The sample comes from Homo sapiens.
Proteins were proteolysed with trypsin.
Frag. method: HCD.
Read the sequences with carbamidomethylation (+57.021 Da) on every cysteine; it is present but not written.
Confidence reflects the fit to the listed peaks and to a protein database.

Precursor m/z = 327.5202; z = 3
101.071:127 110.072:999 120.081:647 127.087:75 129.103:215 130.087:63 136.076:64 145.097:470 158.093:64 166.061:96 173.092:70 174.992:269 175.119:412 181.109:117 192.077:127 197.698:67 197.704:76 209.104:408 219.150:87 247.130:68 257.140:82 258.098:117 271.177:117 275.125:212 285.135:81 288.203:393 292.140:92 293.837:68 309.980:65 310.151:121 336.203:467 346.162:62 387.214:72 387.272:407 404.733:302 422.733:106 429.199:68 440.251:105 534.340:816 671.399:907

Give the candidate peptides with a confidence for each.
TAHHFVIR
Confidence: very high
Runners-up: -

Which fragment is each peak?
175.119	y1
288.203	y2
387.272	y3
534.340	y4
671.399	y5
336.203	y5++
404.733	y6++
440.251	y7++
293.837	y7+++
173.092	b2
310.151	b3
158.093	y1-NH3
271.177	y2-NH3
292.140	b3-H2O
429.199	b4-H2O
145.097	a2
181.109	internal-AH-CO
209.104	internal-AH
247.130	internal-HH-CO
257.140	internal-HF-CO
275.125	internal-HH
285.135	internal-HF
346.162	internal-AHH
110.072	imm(H)
120.081	imm(F)